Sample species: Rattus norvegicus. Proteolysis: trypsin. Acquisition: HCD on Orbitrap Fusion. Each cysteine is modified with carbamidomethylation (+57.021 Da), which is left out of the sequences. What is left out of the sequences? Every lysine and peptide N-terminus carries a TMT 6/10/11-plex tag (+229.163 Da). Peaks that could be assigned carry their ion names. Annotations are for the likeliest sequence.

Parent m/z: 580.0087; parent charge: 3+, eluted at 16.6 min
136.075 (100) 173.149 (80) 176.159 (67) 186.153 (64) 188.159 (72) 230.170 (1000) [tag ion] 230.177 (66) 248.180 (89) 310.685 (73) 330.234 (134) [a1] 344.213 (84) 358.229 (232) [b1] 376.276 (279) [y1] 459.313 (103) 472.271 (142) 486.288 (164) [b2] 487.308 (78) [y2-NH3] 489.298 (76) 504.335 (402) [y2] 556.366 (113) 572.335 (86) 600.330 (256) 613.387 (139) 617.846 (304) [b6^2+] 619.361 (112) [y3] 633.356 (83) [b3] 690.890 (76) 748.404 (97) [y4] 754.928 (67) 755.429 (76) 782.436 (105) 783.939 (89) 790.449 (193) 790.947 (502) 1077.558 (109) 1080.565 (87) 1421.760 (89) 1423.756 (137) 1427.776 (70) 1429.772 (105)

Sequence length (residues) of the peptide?
Residues: 8.

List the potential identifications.
QQFKEDQK (0.99)

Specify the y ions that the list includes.
y1, y2, y3 and y4.

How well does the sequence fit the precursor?
Theory gives m/z 580.0083; the error is then +0.7 ppm.

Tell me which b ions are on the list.
b1, b2, b3 and b6.

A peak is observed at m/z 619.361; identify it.
The peak at m/z 619.361 comes from y3, that is, the last 3 residues (DQK), charge 1+.